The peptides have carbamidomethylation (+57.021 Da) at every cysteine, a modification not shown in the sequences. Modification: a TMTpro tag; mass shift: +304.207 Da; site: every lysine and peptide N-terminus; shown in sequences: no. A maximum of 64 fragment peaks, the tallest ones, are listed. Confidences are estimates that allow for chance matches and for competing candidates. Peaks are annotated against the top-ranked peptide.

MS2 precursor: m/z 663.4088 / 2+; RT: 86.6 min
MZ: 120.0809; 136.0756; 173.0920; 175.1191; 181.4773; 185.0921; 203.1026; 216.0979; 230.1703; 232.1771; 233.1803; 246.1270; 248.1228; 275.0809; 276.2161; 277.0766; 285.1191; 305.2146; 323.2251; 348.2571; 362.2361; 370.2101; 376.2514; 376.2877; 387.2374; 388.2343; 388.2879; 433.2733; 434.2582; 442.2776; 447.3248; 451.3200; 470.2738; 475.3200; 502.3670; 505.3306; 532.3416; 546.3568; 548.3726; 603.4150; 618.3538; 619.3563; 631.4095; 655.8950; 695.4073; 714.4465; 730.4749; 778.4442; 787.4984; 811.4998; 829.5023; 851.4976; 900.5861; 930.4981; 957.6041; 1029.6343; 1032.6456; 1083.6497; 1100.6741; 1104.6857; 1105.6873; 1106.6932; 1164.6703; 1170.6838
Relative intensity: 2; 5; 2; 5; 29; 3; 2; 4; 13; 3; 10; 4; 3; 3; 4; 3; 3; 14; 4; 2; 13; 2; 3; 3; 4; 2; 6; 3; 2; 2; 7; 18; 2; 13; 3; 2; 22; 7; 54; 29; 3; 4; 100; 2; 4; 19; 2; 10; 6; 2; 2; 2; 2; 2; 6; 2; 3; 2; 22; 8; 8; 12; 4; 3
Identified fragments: y_1 451.32 | y_2 548.37 | y_3 695.41 | y_5 851.50 | b_1 362.24 | b_2 475.32 | b_3 532.34 | b_4 631.41 | b_5 778.44 | y_4-CH4SO 730.47 | y_5-CH4SO 787.50 | y_6-CH4SO 900.59 | b_5-CH4SO 714.45 | b_6-CH4SO 811.50 | a_2 447.32 | a_4 603.42 | intact tag 305.21
Candidates: {"GIGVM[Oxidation]PK": "50%", "GLGVM[Oxidation]PK": "50%"}
These differ only by I and L, which have the same mass.
Neutral mass: 1324.803 Da

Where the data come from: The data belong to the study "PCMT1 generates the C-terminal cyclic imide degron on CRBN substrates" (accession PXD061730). Organisms in this study: Homo sapiens and Mus musculus. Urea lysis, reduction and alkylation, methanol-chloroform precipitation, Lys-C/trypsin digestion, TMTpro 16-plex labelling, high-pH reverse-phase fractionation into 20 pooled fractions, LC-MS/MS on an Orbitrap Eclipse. Conditions of this sample: run type: fraction series; material: hippocampus; tmt channels: wild type and Crbn knockout mice (4 each); fraction: 4. Protein digestion was performed with trypsin. Mass spectrometer: Orbitrap Eclipse. Fragmentation method: HCD.